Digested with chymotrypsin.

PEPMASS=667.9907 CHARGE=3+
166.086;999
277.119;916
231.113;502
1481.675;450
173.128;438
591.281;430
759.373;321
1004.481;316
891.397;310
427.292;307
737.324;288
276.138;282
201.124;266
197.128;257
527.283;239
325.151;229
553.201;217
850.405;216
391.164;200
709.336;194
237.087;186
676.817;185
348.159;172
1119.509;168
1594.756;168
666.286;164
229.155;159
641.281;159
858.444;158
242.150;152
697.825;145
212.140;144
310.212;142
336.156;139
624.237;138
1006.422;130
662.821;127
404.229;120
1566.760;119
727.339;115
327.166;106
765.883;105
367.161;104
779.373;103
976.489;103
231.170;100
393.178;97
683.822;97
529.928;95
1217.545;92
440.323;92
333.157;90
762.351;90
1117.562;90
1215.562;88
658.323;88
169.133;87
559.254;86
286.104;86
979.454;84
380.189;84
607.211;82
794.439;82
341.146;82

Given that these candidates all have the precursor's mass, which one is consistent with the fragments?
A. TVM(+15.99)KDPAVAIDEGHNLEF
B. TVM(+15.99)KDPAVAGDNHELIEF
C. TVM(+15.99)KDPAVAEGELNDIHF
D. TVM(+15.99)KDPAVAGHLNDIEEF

The answer is TVM(+15.99)KDPAVAGDNHELIEF, option B.

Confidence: 99%
Marked peaks:
m/z 166.086: y1
m/z 277.119: y2-H2O
m/z 1481.675: b14
m/z 173.128: a2
m/z 591.281: b5
m/z 759.373: b7
m/z 201.124: b2
m/z 527.283: b5-CH4SO
m/z 391.164: internal M(+15.99)KD
m/z 676.817: b13++
m/z 348.159: b3
m/z 1594.756: b15
m/z 858.444: b8
m/z 242.150: internal AVA
m/z 336.156: b6-NH3++
m/z 1566.760: a15
m/z 1215.562: b12
m/z 380.189: b7++
m/z 794.439: b8-CH4SO